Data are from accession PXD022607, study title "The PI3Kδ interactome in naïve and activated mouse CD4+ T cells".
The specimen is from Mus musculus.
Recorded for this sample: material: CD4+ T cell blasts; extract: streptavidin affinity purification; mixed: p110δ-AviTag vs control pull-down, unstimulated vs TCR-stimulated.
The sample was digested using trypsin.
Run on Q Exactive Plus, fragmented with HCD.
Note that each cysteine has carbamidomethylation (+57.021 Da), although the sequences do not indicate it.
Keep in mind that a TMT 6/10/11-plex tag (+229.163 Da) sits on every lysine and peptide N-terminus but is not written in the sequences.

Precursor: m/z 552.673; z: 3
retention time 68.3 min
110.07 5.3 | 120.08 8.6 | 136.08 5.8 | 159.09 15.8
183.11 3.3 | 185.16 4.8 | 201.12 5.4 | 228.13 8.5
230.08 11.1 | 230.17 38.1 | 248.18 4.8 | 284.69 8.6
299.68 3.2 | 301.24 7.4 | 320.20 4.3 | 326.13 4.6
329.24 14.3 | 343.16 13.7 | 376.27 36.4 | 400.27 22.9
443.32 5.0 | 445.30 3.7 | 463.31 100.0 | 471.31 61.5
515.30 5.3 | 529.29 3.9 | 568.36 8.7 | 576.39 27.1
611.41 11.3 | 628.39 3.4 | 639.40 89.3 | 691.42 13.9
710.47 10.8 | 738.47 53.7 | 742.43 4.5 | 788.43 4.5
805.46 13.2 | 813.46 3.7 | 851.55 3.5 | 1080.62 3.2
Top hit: VAAPAVLNDISK
Estimated confidence: very high
Share of listed intensity explained: 87%; Bonds covered: 11 of 11
Ions assigned: 376.27 is y1, 463.31 is y2, 576.39 is y3, 691.42 is y4, 805.46 is y5, 329.24 is b1, 400.27 is b2, 471.31 is b3, 568.36 is b4, 639.40 is b5, 738.47 is b6, 851.55 is b7, 1080.62 is b9, 445.30 is y2-H2O, 788.43 is y5-NH3, 301.24 is a1, 443.32 is a3, 611.41 is a5, 710.47 is a6, 183.11 is internal-IS-H2O, 201.12 is internal-IS, 228.13 is internal-LN, 230.08 is internal-ND, 343.16 is internal-LND, 230.17 is whole tag